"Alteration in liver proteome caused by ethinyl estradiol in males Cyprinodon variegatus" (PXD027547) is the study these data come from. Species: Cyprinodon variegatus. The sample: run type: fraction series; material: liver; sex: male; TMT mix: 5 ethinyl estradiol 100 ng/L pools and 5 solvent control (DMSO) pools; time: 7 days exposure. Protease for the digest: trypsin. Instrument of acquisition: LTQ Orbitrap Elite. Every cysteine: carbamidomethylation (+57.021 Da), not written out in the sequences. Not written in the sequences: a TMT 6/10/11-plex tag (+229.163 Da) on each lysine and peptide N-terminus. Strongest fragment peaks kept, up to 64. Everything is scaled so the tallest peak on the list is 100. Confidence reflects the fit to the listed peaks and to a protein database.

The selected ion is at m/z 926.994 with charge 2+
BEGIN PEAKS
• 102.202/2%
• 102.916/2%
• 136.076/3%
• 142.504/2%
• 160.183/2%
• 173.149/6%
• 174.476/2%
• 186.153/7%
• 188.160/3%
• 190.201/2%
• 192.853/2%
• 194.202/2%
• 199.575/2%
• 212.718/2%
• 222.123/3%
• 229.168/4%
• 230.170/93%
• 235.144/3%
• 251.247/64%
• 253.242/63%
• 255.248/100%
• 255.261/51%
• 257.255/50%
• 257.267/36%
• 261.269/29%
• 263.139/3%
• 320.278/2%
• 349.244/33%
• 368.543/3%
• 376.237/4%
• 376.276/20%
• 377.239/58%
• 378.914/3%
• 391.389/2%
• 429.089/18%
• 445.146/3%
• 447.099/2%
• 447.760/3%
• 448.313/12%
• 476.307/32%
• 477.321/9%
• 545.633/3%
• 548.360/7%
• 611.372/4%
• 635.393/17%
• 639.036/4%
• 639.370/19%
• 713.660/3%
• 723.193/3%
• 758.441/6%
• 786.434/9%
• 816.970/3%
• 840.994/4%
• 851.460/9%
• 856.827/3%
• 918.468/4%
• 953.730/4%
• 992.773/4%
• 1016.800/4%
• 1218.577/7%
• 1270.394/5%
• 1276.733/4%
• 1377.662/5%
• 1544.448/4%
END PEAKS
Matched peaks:
376.28,y1
477.32,y2
548.36,y3
635.39,y4
851.46,y6
1377.66,y10
377.24,b1
476.31,b2
639.37,b3
786.43,b4
1218.58,b8
349.24,a1
448.31,a2
611.37,a3
758.44,a4
918.47,parent-NH3++
136.08,imm. Y
230.17,cleaved tag
Candidate sequences:
- FVYFTDTDSATK (99%)
Modifications: only the fixed ones | Elemental formula: C80[13C]8H131N15[15N]2O26 | Intensity explained: 39% | Cleavages seen: 9 of 11 | Source protein: RRM domain-containing protein (A0A3Q2DX40) | Stretches of unproven order: T5-D6, T7-D8